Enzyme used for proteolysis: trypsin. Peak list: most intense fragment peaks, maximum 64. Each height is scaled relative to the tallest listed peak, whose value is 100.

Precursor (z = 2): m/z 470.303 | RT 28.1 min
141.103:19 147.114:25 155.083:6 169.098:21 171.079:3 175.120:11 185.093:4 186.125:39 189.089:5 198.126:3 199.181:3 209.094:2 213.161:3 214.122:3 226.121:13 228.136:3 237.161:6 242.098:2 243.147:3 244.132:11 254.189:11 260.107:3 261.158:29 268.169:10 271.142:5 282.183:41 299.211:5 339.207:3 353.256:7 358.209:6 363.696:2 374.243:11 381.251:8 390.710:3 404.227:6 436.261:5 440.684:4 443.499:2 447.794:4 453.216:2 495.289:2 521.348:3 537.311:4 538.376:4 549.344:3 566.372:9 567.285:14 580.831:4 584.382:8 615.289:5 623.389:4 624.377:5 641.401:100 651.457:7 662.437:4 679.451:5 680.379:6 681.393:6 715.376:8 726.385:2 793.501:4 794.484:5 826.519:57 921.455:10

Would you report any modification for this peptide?
Yes; carbamidomethylation on K2.

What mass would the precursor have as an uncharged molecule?
The expression (m/z − 1.00728) × 2 evaluates to 938.591 Da.

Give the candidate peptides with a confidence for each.
LK(+57.02)GPLLNK (confidence 85%); else something else (confidence 15%)

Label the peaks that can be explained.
{"y1": 147.114, "internal-GP": 155.083, "internal-LN": 228.136, "y2-H2O": 243.147, "y2-NH3": 244.132, "y2": 261.158, "internal-GPL": 268.169, "b2-NH3": 282.183, "b2": 299.211, "b3-NH3": 339.207, "y3": 374.243, "internal-GPLL": 381.251, "b4-NH3": 436.261, "a5": 538.376, "b5-NH3": 549.344, "b5": 566.372, "y5": 584.382, "y6-NH3": 624.377, "y6": 641.401, "a6": 651.457, "b6-NH3": 662.437, "b6": 679.451, "b7": 793.501, "y7": 826.519}

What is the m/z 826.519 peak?
At m/z 826.519: y7, corresponding to the last 7 residues (KGPLLNK), charge 1+.

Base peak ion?
The ion at m/z 641.401 is y6, corresponding to the last 6 residues (GPLLNK), charge 1+.

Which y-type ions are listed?
y1, y2, y3, y5, y6 and y7.

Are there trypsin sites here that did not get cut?
There are none.